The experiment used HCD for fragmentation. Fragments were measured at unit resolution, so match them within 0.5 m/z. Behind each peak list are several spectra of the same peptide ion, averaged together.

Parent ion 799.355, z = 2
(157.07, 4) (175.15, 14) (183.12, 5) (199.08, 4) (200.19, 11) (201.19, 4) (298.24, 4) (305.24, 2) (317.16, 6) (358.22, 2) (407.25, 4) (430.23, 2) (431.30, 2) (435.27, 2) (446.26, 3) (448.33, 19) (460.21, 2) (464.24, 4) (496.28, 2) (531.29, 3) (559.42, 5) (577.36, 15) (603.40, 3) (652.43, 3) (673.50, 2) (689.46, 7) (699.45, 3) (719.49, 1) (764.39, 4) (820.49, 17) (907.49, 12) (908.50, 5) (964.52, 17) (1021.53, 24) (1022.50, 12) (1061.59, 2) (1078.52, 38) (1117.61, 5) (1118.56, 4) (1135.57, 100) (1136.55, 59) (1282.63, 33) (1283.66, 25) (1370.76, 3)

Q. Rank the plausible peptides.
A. SDIFGGGGSGWESWR 98%

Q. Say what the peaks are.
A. [(1135.57, "y11+"), (1136.55, "y11+ isotope"), (1078.52, "y10+"), (1282.63, "y12+"), (1283.66, "y12+ isotope"), (1021.53, "y9+ or b11+"), (448.33, "y3+"), (820.49, "y6+"), (964.52, "y8+"), (577.36, "y4+ or b6+"), (175.15, "a2+ or y1+"), (907.49, "y7+"), (689.46, "y13-H2O++"), (1117.61, "y11-H2O+"), (908.50, "y7+ isotope"), (298.24, "b3-H2O+"), (446.26, "b4-NH3+"), (435.27, "a4+"), (1061.59, "y10-NH3+"), (431.30, "y3-NH3+"), (673.50, "b8-H2O+"), (430.23, "y3-H2O+")]

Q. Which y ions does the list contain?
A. y3, y6, y7, y8, y10, y11 and y12.

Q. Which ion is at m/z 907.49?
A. At m/z 907.49 the ion is y7+, which denotes the last 7 residues (SGWESWR), charge 1+.